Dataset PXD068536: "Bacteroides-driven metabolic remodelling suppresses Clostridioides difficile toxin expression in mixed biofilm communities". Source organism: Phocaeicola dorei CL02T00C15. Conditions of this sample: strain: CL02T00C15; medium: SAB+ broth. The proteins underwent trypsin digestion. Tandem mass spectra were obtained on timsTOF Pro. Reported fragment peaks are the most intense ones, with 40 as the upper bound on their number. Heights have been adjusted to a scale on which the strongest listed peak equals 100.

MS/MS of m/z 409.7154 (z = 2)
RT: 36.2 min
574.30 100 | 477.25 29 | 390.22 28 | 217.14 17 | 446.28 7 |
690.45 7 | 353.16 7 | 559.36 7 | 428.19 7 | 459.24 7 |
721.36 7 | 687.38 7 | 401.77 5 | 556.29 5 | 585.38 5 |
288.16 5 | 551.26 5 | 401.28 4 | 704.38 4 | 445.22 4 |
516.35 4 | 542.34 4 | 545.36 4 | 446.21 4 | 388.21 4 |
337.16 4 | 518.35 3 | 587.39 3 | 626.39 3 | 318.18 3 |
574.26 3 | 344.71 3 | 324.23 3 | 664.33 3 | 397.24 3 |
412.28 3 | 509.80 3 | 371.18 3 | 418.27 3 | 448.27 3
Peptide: MLPSWGK (secure, 98%)
Molecular formula: C38H59N9O9S
Monoisotopic mass: 817.4156 Da
Precursor mass error: +0.7 ppm
Matched intensity: 58%
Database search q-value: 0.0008
Precursor neutral mass: 817.416 Da
Residues the ladder does not order: W5-K7
Fragment annotation: 217.14 [a2]; 390.22 [y3]; 459.24 [y4-18]; 477.25 [y4]; 556.29 [y5-18]; 574.30 [y5]; 687.38 [y6]